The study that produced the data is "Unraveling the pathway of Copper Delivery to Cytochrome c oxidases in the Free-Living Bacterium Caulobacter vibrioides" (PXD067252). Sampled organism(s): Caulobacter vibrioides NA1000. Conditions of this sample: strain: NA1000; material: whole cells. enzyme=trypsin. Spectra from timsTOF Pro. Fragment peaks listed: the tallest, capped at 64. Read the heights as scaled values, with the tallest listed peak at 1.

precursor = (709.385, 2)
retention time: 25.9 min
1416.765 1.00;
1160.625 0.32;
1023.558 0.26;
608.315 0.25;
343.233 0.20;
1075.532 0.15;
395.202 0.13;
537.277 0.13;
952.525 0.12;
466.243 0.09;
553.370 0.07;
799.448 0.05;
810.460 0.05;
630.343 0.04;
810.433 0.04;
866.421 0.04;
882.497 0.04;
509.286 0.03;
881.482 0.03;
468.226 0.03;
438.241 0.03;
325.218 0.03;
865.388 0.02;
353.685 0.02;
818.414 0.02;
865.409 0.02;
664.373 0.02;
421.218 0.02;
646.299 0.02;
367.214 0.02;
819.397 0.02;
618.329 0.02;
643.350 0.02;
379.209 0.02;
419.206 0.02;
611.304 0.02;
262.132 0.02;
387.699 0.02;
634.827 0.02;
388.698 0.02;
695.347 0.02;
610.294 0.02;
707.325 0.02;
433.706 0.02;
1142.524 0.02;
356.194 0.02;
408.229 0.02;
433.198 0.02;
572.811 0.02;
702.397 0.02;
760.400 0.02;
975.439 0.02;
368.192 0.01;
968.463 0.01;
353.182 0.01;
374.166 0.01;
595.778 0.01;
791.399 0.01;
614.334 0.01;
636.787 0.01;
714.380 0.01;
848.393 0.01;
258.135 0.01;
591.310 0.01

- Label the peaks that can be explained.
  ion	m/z
y3+ +PVK	343.233
y5+ +PI	553.370
y7+ +PC[Carbamidomethyl]	810.460
y8+ +A	881.482
y9+ +A	952.525
y10+ +A	1023.558
y11+ +H	1160.625
y12++ +V	630.343
b4+	395.202
b5+ +A	466.243
b6+ +A	537.277
b7+ +A	608.315
b8++ +P	353.182
b9+ +C[Carbamidomethyl]	865.388
b9++	433.198
b11+ +PI	1075.532
a5+	438.241
int. AVHA	379.209
int. PC[Carbamidomethyl]PI	468.226

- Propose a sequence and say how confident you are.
  SAVHAAAPC[Carbamidomethyl]PIPVK (very high)

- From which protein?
  Long-chain-fatty-acid--CoA ligase (CCNA_00993, A0A0H3C678), residues 276 to 289.

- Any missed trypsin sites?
  None were missed.